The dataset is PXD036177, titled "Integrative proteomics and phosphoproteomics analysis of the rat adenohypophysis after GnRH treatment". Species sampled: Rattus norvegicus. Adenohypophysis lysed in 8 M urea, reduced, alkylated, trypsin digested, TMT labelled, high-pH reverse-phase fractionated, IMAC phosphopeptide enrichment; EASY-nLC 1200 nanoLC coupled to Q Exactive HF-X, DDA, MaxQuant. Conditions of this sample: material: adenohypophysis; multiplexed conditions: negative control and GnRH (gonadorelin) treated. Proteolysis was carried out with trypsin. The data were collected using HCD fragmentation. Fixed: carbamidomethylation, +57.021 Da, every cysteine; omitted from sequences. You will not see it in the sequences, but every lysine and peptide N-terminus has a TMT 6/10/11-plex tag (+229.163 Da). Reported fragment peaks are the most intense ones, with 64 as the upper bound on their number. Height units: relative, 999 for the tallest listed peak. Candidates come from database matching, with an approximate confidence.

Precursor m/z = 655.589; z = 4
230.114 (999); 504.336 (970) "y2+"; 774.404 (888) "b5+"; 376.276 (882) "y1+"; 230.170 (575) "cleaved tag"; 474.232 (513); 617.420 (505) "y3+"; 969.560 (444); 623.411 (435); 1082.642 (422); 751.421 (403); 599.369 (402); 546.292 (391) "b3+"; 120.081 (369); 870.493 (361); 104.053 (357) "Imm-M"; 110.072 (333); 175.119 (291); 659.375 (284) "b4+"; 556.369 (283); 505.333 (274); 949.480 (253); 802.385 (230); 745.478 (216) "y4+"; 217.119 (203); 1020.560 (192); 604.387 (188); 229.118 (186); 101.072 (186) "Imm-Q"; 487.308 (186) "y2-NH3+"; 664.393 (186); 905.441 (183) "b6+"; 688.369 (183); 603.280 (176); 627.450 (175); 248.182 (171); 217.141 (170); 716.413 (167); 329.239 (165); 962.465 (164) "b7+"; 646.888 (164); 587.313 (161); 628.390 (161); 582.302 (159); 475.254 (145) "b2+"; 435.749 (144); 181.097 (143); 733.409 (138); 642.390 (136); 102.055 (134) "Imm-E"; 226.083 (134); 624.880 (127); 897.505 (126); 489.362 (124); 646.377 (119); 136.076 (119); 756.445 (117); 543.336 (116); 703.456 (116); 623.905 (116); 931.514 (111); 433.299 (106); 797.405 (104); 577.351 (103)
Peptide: NMALDMGNEIDAQNQQIQK (prob. 0.99)
Mods: only the fixed ones; Elemental formula: C103[13C]8H185N29[15N]2O37S2; Calculated mass: 2618.3198 Da; Bonds covered: 10 of 18; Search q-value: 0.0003; Species: Rattus norvegicus; Stretches of unproven order: N1-M2, N8-Q15